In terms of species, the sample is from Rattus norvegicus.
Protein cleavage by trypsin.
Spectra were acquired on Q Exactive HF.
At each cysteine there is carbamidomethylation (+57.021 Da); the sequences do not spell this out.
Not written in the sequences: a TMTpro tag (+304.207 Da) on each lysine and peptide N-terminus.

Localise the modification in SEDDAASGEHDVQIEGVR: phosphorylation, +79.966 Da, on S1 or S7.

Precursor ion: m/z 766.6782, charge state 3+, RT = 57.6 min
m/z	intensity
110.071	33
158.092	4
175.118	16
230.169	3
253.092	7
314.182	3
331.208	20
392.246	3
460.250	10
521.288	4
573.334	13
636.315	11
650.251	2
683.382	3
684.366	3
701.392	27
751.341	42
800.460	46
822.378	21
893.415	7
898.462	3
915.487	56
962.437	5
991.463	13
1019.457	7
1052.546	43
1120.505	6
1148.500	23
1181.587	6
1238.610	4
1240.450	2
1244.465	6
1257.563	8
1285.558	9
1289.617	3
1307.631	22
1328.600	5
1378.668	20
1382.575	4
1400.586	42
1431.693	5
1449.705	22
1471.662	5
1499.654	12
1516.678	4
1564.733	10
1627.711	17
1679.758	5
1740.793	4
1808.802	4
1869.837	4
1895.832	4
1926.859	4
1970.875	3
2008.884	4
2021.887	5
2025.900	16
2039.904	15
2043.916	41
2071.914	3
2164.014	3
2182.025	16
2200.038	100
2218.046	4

It sits on S7: SEDDAAS(ph)GEHDVQIEGVR. Agreement with b3+ at 636.315, b4+ at 751.341 and b5+ at 822.378 is found for S7 but not for S1.

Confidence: 99%
Labelled peaks: immonium H = 110.071 | y1-NH3+ = 158.092 | y1+ = 175.118 | internal HD = 253.092 | y3-NH3+ = 314.182 | y3+ = 331.208 | b1+ = 392.246 | y4+ = 460.250 | b2+ = 521.288 | y5+ = 573.334 | b3+ = 636.315 | y6-H2O+ = 683.382 | y6-NH3+ = 684.366 | y6+ = 701.392 | b4+ = 751.341 | y7+ = 800.460 | b5+ = 822.378 | b6+ = 893.415 | y8-NH3+ = 898.462 | y8+ = 915.487 | b7-H3PO4+ = 962.437 | b8-H3PO4+ = 1019.457 | y9+ = 1052.546 | b9-H3PO4+ = 1148.500 | y10+ = 1181.587 | y11+ = 1238.610 | b10-H3PO4+ = 1285.558 | y12-H3PO4+ = 1307.631 | y13-H3PO4+ = 1378.668 | b11-H3PO4+ = 1400.586 | y14-H3PO4+ = 1449.705 | b12-H3PO4+ = 1499.654 | y15-H3PO4+ = 1564.733 | b13-H3PO4+ = 1627.711 | y16-H3PO4+ = 1679.758 | b14-H3PO4+ = 1740.793 | y17-H3PO4+ = 1808.802 | b15-H3PO4+ = 1869.837 | b16-H3PO4+ = 1926.859